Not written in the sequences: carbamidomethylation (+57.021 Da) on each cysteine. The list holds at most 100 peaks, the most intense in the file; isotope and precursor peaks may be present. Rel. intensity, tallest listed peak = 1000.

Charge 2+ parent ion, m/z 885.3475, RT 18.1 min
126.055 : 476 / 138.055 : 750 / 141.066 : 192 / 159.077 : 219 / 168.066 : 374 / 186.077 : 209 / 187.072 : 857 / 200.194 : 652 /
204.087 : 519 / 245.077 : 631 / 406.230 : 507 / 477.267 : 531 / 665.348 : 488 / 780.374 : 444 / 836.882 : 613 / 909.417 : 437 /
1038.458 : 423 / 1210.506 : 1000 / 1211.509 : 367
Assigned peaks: y4 = 406.230, y5 = 477.267, y7 = 665.348, y8 = 780.374, y9 = 909.417, y10 = 1038.458, y12 = 1210.506, b2 = 187.072, a2 = 159.077, int ED = 245.077, y12 13C = 1211.509
Proposed sequence: GEEDEGDEEDSTAGTTK (0.99)
Modifications: none; Monoisotopic mass: 1768.6759 Da; Precursor mass error: +2.6 ppm; Cleavages seen: 8 of 16; Taxon: Homo sapiens; Observed mass: 1768.680 Da; Specificity: one end was not made by the enzyme; Stretches of unproven order: G1-E2, E3-E5, G6-D7, S11-T12, G14-K17

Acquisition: The sample comes from Homo sapiens. The protease used was trypsin. Instrument = Q Exactive HF; fragmentation = HCD.